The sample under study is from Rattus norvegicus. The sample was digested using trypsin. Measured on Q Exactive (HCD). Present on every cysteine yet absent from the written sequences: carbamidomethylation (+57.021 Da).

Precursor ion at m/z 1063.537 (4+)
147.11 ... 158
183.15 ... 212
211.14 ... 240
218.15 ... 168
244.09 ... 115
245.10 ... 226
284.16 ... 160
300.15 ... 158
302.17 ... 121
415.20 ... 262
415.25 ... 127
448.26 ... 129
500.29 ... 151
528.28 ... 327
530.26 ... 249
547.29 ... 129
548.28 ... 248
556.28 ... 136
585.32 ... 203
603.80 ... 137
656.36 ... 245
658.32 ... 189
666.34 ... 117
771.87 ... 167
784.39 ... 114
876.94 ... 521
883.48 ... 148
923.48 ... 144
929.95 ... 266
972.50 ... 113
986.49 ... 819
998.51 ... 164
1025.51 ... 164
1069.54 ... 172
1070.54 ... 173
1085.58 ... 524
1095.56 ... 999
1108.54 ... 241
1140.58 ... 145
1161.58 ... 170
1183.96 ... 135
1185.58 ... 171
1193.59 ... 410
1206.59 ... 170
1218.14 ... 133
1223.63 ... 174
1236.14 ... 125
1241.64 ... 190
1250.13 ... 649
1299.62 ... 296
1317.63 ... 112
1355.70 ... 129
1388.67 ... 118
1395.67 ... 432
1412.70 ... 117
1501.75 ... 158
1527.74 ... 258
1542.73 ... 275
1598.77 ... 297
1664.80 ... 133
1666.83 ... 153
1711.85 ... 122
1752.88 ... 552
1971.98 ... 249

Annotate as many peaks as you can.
{"y1+": 147.11, "y2+": 218.15, "y4+": 448.26, "y5+": 585.32, "y6+": 656.36, "y8+": 883.48, "y9+": 998.51, "y10+": 1095.56, "y10++": 548.28, "y11+": 1223.63, "y13+": 1395.67, "y14+": 1542.73, "y14++": 771.87, "y16+": 1752.88, "y16++": 876.94, "y21++": 1140.58, "b5+": 556.28, "b11+": 1025.51, "b13+": 1317.63, "b14+": 1388.67, "b15+": 1501.75, "b16+": 1664.80, "b18++": 929.95, "b19+": 1971.98, "b19++": 986.49, "b21++": 1108.54, "b23++": 1193.59, "b24++": 1250.13, "b33+++": 1161.58, "y11-NH3+": 1206.59, "y11-NH3++": 603.80, "b13-H2O+": 1299.62, "int(IP-CO)": 183.15, "int(IP)": 211.14, "int(DQ)": 244.09, "int(PM[Oxidation])": 245.10, "int(GIPM[Oxidation])": 415.20, "int(PLFGD)": 530.26, "int(PLFGDQ)": 658.32}

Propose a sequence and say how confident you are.
AFVTHGGANGLYEAIYHGIPM[Oxidation]IGIPLFGDQPDNIAHMVAK
Conf.: 99%

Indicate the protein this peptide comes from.
UDP-glucuronosyltransferase 2B2 (Ugt2b, P08541), residues 371 to 410 (not unique: other genes encoding it, 2).

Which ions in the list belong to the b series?
b5, b11, b13, b14, b15, b16, b18, b19, b21, b23, b24 and b33.